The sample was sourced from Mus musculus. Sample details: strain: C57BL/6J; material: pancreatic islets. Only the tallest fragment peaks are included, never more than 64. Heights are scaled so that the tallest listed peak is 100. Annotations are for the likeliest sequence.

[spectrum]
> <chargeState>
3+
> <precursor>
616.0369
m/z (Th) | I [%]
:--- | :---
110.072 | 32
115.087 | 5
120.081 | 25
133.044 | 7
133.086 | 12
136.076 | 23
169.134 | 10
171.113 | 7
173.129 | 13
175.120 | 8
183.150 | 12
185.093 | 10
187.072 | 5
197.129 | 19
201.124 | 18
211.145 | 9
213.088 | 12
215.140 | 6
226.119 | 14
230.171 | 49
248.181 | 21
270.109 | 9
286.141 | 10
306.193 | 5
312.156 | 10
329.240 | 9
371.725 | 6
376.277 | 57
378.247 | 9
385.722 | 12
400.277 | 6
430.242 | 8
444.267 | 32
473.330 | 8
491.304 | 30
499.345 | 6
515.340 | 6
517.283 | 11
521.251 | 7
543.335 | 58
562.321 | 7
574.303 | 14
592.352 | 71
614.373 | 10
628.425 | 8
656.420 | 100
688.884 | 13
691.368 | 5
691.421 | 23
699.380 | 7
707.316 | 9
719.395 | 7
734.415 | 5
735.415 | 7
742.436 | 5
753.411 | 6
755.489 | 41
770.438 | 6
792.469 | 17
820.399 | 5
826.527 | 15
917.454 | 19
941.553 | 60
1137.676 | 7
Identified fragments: 171.113 (internal VA); 173.129 (internal TV-CO); 187.072 (internal AN[Deamidated]); 197.129 (internal LT-H2O); 201.124 (internal TV); 215.140 (internal LT); 230.171 (cleaved tag); 286.141 (internal VAN[Deamidated]); 329.240 (b1+); 376.277 (y1+); 444.267 (b2+); 491.304 (y2+); 515.340 (a3+); 543.335 (b3+); 592.352 (y3+); 628.425 (a4+); 656.420 (b4+); 691.421 (y4+); 755.489 (b5+); 792.469 (y5+); 826.527 (b6+); 941.553 (b7+); 1137.676 (b9-H2O+)
Peptide candidates:
- [TMT6plex]-VDVIVAN[Deamidated]LTVTDK[TMT6plex] (prob. 99%)
Monoisotopic mass: 1845.0865 Da | Precursor mass error: +1.3 ppm | Intensity explained: 61% | Cleavages seen: 12 of 12 | Species: Mus musculus | Observed mass: 1845.089 Da | Stretches of unproven order: none